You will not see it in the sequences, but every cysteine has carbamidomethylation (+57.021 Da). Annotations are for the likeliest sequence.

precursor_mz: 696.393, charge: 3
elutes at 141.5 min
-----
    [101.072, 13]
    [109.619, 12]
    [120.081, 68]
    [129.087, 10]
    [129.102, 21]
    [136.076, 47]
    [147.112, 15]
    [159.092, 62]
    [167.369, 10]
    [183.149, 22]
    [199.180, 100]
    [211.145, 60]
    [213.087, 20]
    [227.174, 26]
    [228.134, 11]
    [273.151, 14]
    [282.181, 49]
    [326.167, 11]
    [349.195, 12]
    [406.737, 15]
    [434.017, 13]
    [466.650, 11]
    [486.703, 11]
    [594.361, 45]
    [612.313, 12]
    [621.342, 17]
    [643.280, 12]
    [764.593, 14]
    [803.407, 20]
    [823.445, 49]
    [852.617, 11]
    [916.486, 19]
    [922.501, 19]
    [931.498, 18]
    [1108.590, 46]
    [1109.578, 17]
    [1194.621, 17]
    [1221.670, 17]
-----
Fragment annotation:
147.112 → y1
823.445 → y6
922.501 → y7
1108.590 → y8
1221.670 → y9
227.174 → b2
129.102 → y1-H2O
199.180 → a2
183.149 → int. LP-CO
211.145 → int. LP
213.087 → int. PD
228.134 → int. LN
101.072 → immonium Q
120.081 → immonium F
159.092 → immonium W
Top candidate: ILPDLNTVIWVWQSFKK
Certainty: 0.90
Modified residues: none; Elemental formula: C102H155N23O24; Calculated monoisotopic mass: 2086.1615 Da; Share of listed intensity explained: 57%; Organism: Mus musculus

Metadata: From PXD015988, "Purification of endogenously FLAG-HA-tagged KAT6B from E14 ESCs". The origin of the sample is Mus musculus. Sample conditions: strain: E14 embryonic stem cells; material: nuclear extract; genotype: endogenous N-terminal FLAG-HA-tagged Kat6b; treatment: FLAG affinity purification, bait KAT6B; extract: anti-FLAG pull-down eluate, in-gel trypsin digest. Digestion was done with trypsin. The peptide ions were fragmented by HCD; the mass spectrometer was Orbitrap Fusion Lumos.